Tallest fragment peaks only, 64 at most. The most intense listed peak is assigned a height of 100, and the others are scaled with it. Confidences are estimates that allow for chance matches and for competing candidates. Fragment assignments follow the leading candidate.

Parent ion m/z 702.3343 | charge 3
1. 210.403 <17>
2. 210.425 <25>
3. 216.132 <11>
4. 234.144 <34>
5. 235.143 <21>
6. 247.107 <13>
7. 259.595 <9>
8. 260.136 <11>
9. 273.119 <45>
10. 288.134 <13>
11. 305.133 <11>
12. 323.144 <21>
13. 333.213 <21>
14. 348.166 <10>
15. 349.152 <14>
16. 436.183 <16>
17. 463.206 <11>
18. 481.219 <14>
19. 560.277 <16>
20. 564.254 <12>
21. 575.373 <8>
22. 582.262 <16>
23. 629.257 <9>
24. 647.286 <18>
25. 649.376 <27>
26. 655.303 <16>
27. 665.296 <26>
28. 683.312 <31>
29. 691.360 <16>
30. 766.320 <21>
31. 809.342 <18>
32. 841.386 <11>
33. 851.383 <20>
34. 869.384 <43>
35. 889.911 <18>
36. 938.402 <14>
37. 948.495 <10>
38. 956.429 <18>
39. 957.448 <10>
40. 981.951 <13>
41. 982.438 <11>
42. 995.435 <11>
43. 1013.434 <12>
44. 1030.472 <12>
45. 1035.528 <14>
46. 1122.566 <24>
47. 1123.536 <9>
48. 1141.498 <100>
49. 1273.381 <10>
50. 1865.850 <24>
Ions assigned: 234.144: y2 +SK | 333.213: y3 +V | 691.360: y7 | 948.495: y10 +GSL | 1035.528: y11 +S | 1122.566: y12 +S | 889.911: y19²⁺ | 1865.850: y20 +S | 981.951: y21²⁺ +P | 216.132: y2-H2O
Interpretation: AAPSSNGFGGHSSGSLSGDVVSK
Match confidence: 0.90
Intensity explained: 20% | Bonds covered: 9 of 22 | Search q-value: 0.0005 | Source protein: Carboxysome assembly protein CcmM (ccmM, O30711) | Residues the ladder does not order: S5-H11, G14-L16, S17-V20, S22-K23

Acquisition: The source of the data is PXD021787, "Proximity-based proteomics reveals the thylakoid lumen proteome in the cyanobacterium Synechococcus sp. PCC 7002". The study's record names Synechococcus sp. and Picosynechococcus sp. PCC 7002. Experimental condition: strain: PCC 7002; material: cells; medium: A+ medium, 37 °C, continuous light; treatment: biotin-phenol 2.5 mM 30 min then H2O2 10 mM 1 min (APEX2 labelling); extract: streptavidin enrichment of biotinylated proteins, on-bead trypsin digest. The digestion used trypsin. The experiment used Q Exactive HF-X as its mass spectrometer. The software merged each recognised isotope cluster into one peak at charge 1.